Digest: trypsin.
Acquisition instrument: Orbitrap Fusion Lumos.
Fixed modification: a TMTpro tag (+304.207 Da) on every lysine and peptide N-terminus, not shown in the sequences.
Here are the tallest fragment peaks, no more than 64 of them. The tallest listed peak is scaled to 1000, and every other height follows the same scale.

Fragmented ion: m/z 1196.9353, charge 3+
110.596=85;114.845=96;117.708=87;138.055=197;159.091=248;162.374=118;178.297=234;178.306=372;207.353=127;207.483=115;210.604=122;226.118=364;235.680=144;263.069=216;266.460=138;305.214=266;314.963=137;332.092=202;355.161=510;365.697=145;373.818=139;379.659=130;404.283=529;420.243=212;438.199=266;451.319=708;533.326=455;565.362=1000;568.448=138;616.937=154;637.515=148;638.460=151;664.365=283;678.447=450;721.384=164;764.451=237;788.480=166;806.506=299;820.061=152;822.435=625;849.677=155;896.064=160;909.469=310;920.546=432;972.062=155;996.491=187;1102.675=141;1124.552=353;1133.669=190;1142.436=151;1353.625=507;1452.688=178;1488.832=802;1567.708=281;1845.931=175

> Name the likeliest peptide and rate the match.
VEMGTSSQNDVDM(ox)SWIPQETLNQINK
P(correct): 99%

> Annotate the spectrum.
565.362: y2+; 1488.832: y10+; 451.319: y1+; 822.435: b5+; 404.283: b1+; 355.161: internal PQE; 1353.625: b10+; 533.326: b2+; 678.447: y3+; 920.546: y5+; 226.118: internal PQ; 1124.552: b8+; 909.469: b6+; 806.506: y4+; 664.365: b3+; 1567.708: b12+; 305.214: tag ion; 159.091: Imm-W; 263.069: internal DM(ox); 996.491: b7+; 1452.688: b11+; 721.384: b4+

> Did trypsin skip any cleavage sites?
No site was missed.

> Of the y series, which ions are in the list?
y1, y2, y3, y4, y5 and y10.